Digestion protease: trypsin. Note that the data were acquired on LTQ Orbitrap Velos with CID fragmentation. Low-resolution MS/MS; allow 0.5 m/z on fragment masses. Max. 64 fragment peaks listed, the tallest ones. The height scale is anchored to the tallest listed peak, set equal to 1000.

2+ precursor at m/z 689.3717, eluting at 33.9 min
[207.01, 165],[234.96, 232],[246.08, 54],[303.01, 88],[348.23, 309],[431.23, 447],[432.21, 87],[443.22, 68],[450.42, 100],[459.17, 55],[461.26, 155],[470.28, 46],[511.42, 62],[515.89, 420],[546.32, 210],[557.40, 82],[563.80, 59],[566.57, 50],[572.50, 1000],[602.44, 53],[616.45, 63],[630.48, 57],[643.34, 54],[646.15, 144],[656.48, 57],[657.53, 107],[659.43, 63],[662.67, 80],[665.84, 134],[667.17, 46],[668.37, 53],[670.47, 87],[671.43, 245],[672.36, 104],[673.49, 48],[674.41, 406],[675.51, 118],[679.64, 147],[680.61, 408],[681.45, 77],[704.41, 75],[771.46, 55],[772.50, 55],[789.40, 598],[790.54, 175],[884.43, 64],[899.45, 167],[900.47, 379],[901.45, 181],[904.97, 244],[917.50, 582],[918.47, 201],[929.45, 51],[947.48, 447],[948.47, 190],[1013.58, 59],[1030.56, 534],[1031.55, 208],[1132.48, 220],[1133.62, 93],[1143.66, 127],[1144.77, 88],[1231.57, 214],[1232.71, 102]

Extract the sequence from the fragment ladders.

A precursor at m/z 689.3717 with charge 2+ means a neutral mass of 1376.729 Da.

Series: y; read from: C-terminus; start: water plus a proton (19.018):
y2 246.08: +227.06 = a gap (could be A + R, or K/Q + V, or L/I + N, in either order)
y4 431.23: +185.15 = a gap (could be A + N, or G + K/Q, in either order)
y5 546.32: +115.09 = D
y6 674.41: +128.09 = K/Q
y7 789.40: +114.99 = D
y8 917.50: +128.10 = K/Q
y9 1030.56: +113.06 = L/I
y10 1143.66: +113.10 = L/I
Difference between MH+ and the last y ion: 234.08 = a gap (residues unknown)

For the b series, read from the N-terminus and start from a proton (1.007):
b(n) 234.96: +233.95 = a gap (residues unknown)
b(n) 348.23: +113.27 = L/I
b(n) 461.26: +113.03 = L/I
b(n) 704.41: +243.15 = a gap (could be D + K/Q, or E + N, or G + W, or R + S, in either order)
b(n) 947.48: +243.07 = a gap (could be D + K/Q, or E + N, or G + W, or R + S, in either order)
b(n) 1132.48: +185.00 = a gap (could be A + N, or G + K/Q, in either order)
b(n) 1231.57: +99.09 = V
Last b ion to MH+ minus water: 128.16 = K/Q

What the steps support is [233.95 Da]LL(K/Q)D(K/Q)D[185.00 Da]V(K/Q); they leave the rest open. L = Leu or Ile.

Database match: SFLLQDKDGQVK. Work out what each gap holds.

Gap 233.95 -> SF (234.100)
Gap 185.00 -> GQ (185.080)
The whole peptide comes to 1376.730 Da, against 1376.729 measured.

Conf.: 99%
Peak labels: 207.01 = a2; 234.96 = b2; 246.08 = y2; 348.23 = b3; 431.23 = y4; 432.21 = y4 isotope; 443.22 = b4-18; 450.42 = y8-18^2+; 459.17 = y8^2+; 461.26 = b4; 515.89 = y9^2+; 546.32 = y5; 572.50 = y10^2+; 616.45 = b11^2+; 646.15 = y11^2+; 656.48 = y6-18; 674.41 = y6; 675.51 = y6 isotope; 680.61 = precursor-18^2+; 704.41 = b6; 771.46 = y7-18; 789.40 = y7; 790.54 = y7 isotope; 899.45 = y8-18; 900.47 = y8-17; 901.45 = y8-17 isotope; 917.50 = y8; 918.47 = y8 isotope; 929.45 = b8-18; 947.48 = b8; 948.47 = b8 isotope; 1013.58 = y9-17; 1030.56 = y9; 1031.55 = y9 isotope; 1132.48 = b10; 1133.62 = b10 isotope; 1143.66 = y10; 1144.77 = y10 isotope; 1231.57 = b11; 1232.71 = b11 isotope